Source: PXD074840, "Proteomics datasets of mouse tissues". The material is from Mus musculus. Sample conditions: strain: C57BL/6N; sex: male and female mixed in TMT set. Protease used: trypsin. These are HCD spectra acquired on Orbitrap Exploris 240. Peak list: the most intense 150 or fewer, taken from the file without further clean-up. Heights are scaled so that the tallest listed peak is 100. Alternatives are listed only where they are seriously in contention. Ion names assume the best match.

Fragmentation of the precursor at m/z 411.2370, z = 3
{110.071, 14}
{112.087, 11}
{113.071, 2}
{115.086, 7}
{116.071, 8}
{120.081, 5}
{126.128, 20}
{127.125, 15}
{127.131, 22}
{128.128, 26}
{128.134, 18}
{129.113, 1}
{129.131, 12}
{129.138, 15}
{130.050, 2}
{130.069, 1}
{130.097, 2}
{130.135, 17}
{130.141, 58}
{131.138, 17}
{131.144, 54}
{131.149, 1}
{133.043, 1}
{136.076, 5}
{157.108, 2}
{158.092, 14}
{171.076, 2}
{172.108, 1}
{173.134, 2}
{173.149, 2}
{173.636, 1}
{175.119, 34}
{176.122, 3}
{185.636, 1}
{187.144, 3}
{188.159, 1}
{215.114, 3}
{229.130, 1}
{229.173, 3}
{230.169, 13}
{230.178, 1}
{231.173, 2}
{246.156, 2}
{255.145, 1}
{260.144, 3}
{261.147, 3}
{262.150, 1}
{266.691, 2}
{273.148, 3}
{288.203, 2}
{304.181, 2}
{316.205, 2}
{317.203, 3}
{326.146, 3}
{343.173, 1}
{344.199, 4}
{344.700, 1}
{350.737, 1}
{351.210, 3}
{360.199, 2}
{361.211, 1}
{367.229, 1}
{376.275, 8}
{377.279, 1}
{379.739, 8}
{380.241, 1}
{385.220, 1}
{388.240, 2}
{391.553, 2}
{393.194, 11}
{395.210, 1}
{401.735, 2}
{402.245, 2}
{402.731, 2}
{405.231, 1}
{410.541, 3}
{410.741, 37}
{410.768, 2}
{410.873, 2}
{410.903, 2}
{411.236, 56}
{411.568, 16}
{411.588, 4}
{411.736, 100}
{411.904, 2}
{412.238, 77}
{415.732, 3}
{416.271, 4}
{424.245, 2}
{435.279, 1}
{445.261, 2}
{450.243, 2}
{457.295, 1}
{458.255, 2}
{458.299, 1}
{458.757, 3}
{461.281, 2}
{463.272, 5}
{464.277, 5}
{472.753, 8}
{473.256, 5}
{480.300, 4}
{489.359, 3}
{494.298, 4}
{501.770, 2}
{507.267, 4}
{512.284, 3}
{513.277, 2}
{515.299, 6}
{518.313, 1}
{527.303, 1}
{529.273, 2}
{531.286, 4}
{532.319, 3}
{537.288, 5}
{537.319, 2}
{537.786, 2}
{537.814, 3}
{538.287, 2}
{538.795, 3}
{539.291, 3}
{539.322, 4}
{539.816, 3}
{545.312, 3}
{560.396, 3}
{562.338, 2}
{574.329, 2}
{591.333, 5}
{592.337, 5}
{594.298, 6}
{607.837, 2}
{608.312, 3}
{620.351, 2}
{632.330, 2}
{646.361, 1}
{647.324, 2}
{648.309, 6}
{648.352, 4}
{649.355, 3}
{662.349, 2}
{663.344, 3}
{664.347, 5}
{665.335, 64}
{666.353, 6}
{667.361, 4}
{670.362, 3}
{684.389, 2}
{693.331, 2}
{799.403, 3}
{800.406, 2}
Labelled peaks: 175.119: y1+, 288.203: y2+, 402.245: y3+, 531.286: y4+, 344.199: y5++, 458.255: y7++, 317.203: b1+, 416.271: b2+, 545.312: b3+, 351.210: b4++, 415.732: b5++, 472.753: b6++, 157.108: y1-H2O+, 158.092: y1-NH3+, 385.220: y3-NH3+, 513.277: y4-H2O+, 670.362: y5-NH3+, 799.403: y6-NH3+, 527.303: b3-H2O+, 684.389: b4-NH3+, 405.231: prec-H2O+++, 411.236: prec+++, 112.087: immonium R-NH3, 129.113: immonium R, 230.169: cleaved tag, 126.128: tag reporter, 127.125: tag reporter, 127.131: tag reporter, 128.128: tag reporter, 128.134: tag reporter, 129.131: tag reporter, 129.138: tag reporter, 130.135: tag reporter, 130.141: tag reporter, 131.138: tag reporter, 131.144: tag reporter, 131.149: tag reporter, 176.122: y1+ isotope, 231.173: cleaved tag isotope, 344.700: y5++ isotope, 411.568: prec+++ isotope, 411.904: prec+++ 2nd isotope, 473.256: b6++ isotope, 800.406: y6-NH3+ isotope
Assignment: (+229.16)-SVERENIR (very high)
PTMs: a TMT 6/10/11-plex tag on the N-terminus | Calculated mass: 1230.6883 Da | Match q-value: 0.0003